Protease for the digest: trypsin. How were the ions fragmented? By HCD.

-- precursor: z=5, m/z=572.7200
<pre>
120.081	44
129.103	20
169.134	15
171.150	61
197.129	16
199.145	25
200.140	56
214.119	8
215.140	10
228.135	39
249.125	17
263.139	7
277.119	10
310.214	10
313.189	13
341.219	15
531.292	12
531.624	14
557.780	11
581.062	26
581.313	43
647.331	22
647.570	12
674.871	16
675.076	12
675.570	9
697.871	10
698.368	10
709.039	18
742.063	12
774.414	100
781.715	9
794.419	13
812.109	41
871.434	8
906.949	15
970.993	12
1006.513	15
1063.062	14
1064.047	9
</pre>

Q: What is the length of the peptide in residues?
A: It has 25 residues.

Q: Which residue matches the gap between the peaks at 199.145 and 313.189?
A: The difference is 114.044, which corresponds to asparagine (N), residue mass 114.043.

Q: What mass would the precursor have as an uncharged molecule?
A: 2858.564 Da, obtained as 5 × (m/z − 1.00728).

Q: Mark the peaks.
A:
y(6)+: 794.419
y(11)++: 697.871
y(14)++ +DTM: 871.434
y(15)++ +A: 906.949
y(16)++ +K: 970.993
y(17)++ +A: 1006.513
y(18)++ +I: 1063.062
y(18)+++: 709.039
y(19)+++ +V: 742.063
y(20)+++ +P: 774.414
y(21)+++ +I: 812.109
b(2)+ +VV: 199.145
b(3)+ +N: 313.189
a(2)+: 171.150
int(PV-CO): 169.134
int(PV): 197.129
int(AK): 200.140
int(VN): 214.119
int(TL): 215.140
int(NI): 228.135
int(EF-CO): 249.125
int(EF): 277.119
int(IPV): 310.214
int(NII): 341.219
Imm-F: 120.081
y(11)++ isotope: 698.368

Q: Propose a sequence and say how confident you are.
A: VVNIIPVIAKADTMTLEEKSEFKQR, firm, 99%

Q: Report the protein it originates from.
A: Neuronal-specific septin-3 (SEPTIN3, Q9UH03), residues 199 to 223.

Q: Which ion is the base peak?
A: The annotation at m/z 774.414 is y(20)+++, which stands for the last 20 residues (PVIAKADTMTLEEKSEFKQR), charge 3+.

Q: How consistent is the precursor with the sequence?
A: The calculated m/z is 572.7188, so the error is +2.1 ppm.